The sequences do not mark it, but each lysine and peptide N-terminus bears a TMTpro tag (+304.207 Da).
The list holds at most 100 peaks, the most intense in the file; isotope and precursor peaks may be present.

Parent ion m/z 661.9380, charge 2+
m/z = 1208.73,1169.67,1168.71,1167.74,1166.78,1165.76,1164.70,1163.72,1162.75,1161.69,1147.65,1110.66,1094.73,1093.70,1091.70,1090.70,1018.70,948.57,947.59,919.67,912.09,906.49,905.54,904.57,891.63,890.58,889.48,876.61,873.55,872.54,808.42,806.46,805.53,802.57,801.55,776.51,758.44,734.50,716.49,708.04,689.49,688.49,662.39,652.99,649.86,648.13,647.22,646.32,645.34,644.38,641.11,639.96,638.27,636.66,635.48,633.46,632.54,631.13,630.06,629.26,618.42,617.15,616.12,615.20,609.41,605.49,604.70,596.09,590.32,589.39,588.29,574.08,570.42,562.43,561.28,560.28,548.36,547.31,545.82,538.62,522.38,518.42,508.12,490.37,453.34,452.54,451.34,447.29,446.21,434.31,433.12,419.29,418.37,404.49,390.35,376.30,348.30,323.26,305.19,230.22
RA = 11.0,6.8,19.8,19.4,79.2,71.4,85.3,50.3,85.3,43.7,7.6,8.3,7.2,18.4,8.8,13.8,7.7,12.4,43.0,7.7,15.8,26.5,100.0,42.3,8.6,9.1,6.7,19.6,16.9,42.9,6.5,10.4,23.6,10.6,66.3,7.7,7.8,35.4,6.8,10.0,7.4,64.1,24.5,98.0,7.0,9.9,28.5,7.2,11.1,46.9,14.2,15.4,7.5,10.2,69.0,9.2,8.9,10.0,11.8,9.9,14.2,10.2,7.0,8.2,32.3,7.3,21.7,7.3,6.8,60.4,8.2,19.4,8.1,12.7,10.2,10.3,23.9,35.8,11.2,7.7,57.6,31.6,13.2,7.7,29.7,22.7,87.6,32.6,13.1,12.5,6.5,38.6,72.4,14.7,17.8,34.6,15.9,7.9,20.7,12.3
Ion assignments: 348.30 [a1+] | 376.30 [b1+] | 434.31 [y1-NH3+] | 447.29 [b2+] | 451.34 [y1+] | 522.38 [y2+] | 560.28 [b3+] | 618.42 [y3-NH3+] | 635.48 [y3+] | 636.66 [y3+ iso1] | 652.99 [parent-H2O++] | 688.49 [b4+] | 689.49 [b4+ iso1] | 801.55 [b5+] | 802.57 [b5+ iso1] | 872.54 [b6+] | 873.55 [b6+ iso1] | 876.61 [y5+] | 947.59 [y6+] | 948.57 [y6+ iso1]
Sequences that fit:
- AALQLAK (prob. 95%)
Modifications: only the fixed ones; Elemental formula: C48[13C]14H109N11[15N]4O15; Calculated mass: 1321.8579 Da; Precursor error: +2.7 ppm; Share of listed intensity explained: 30%; Bond coverage: 6 of 6; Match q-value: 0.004; Residues the ladder does not order: none

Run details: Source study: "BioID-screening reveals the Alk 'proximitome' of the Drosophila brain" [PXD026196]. Organism(s): Drosophila melanogaster. Streptavidin pull-down of biotinylated proteins from larval brains, on-bead LysC/trypsin digestion, TMTpro labelling, high-pH reversed-phase fractionation; nanoLC C18 on Orbitrap Fusion Lumos, data-dependent SPS-MS3 reporter quantitation. The sample: material: larval brain; extract: streptavidin pull-down of biotinylated proteins. Proteolytic enzyme: trypsin. Acquisition details: instrument Orbitrap Fusion Lumos, fragmentation CID. Fragment tolerance: 0.5 m/z.